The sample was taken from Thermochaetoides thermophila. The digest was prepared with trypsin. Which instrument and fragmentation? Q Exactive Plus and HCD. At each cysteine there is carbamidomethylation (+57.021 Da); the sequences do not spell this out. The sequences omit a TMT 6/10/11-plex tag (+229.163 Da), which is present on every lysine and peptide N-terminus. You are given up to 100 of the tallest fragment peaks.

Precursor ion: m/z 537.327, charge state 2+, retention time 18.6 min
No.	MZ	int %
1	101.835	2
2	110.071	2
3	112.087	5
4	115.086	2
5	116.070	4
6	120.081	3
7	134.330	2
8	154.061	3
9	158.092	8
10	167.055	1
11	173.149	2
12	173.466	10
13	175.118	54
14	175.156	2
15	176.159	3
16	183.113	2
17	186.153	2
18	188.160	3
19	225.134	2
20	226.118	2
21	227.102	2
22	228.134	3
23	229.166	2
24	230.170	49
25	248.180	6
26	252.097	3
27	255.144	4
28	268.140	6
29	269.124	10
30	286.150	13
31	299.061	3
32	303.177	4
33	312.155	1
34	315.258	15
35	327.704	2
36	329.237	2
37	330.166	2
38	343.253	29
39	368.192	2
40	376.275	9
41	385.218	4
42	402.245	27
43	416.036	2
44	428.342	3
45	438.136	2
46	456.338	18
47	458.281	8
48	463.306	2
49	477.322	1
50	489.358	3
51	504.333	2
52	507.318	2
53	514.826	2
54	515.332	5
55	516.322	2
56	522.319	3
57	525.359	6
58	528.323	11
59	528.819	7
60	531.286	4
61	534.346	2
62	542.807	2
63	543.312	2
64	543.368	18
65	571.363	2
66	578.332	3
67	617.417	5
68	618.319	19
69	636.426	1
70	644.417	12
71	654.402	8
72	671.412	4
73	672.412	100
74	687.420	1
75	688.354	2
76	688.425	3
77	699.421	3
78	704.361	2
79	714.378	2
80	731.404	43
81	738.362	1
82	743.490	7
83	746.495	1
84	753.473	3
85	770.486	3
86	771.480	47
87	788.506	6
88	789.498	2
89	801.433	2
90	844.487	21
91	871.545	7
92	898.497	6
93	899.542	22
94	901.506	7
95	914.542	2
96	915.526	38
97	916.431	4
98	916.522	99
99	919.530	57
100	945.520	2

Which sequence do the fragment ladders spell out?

The precursor ion at m/z 537.327 carries charge 2+, so its neutral mass is 1072.639 Da.

Here is the y series, read from the C-terminus and starting from water plus a proton (19.018):
y1 175.118: +156.100 = R
y2 303.177: +128.059 = Q
y3 402.245: +99.068 = V
y4 531.286: +129.041 = E
y5 618.319: +87.033 = S
y6 731.404: +113.085 = L/I
From the last y ion up to MH+: 342.24 = L/I with the terminal +229.16

b series (read from the N-terminus; start 1.007, a proton):
b1 343.253: +342.246 = L/I with the terminal +229.16
b2 456.338: +113.085 = L/I
b3 543.368: +87.030 = S
b4 672.412: +129.044 = E
b5 771.480: +99.068 = V
b6 899.542: +128.062 = Q
Whole peptide (MH+, less water) minus the last b ion: 156.09 = R

Assigned peptide LLSEVQR, theoretical mass 1072.644 Da. Caveat: nothing in these steps tells L from I.

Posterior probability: 99%
Explained peaks: {"immonium R-NH3": 112.087, "y1-NH3": 158.092, "y1": 175.118, "int VQ": 228.134, "tag ion": 230.170, "y2-NH3": 286.150, "y2": 303.177, "int LSE-H2O": 312.155, "a1": 315.258, "int LSE": 330.166, "b1": 343.253, "y3-NH3": 385.218, "y3": 402.245, "a2": 428.342, "b2": 456.338, "b3-H2O": 525.359, "prec-H2O++": 528.323, "prec-NH3++": 528.819, "y4": 531.286, "b3": 543.368, "y5": 618.319, "a4": 644.417, "b4-H2O": 654.402, "b4": 672.412, "y6-NH3": 714.378, "y6": 731.404, "a5": 743.490, "b5-H2O": 753.473, "b5": 771.480, "a6": 871.545, "b6": 899.542}